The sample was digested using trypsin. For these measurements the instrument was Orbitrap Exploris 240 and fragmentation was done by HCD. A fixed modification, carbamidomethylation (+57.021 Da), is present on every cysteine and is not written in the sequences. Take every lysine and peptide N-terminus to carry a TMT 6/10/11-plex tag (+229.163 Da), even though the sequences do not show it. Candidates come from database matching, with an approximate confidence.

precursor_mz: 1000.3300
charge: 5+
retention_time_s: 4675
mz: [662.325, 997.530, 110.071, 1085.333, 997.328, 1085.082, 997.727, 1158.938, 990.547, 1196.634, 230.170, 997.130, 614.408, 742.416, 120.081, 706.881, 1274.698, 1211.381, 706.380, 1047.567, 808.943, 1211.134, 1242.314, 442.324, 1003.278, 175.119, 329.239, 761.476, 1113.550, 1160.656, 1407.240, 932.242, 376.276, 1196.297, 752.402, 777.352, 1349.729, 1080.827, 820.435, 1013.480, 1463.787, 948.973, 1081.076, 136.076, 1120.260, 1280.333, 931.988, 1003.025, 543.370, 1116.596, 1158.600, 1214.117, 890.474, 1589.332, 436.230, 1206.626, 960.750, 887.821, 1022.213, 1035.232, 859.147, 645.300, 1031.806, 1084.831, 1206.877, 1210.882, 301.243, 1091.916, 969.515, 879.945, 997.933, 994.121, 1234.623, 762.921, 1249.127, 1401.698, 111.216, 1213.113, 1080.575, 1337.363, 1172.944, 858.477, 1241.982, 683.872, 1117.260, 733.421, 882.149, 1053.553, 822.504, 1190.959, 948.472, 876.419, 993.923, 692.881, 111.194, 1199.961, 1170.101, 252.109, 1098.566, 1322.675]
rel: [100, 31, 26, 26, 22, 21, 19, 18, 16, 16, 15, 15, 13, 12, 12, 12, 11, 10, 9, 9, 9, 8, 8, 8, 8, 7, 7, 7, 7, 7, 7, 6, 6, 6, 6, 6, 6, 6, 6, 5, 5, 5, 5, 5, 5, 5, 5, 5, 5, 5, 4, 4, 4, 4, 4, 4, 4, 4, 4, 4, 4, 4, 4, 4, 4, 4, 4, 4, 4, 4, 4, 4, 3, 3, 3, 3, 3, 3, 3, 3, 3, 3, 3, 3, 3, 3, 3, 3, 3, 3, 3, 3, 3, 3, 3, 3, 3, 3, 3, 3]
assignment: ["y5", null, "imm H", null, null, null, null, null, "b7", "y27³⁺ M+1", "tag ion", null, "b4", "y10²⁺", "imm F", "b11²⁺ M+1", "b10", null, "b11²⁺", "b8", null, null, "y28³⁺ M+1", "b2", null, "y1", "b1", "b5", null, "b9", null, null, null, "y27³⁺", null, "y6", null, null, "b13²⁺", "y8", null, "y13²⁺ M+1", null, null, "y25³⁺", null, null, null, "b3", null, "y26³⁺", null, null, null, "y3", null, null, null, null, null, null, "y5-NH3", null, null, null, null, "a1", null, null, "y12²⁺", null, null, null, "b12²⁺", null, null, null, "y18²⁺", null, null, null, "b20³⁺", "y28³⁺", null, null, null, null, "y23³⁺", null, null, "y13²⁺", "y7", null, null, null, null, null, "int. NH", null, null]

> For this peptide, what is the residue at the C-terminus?
Residue: arginine (R).

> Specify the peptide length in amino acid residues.
It has 38 residues.

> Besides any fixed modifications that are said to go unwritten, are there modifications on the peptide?
No, nothing to report.

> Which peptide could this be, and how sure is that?
VITAFNDGLNHLDSLKGTFASLSELHCDKLHVDPENFR 0.99

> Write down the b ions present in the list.
b1, b2, b3, b4, b5, b7, b8, b9, b10, b11, b12, b13 and b20.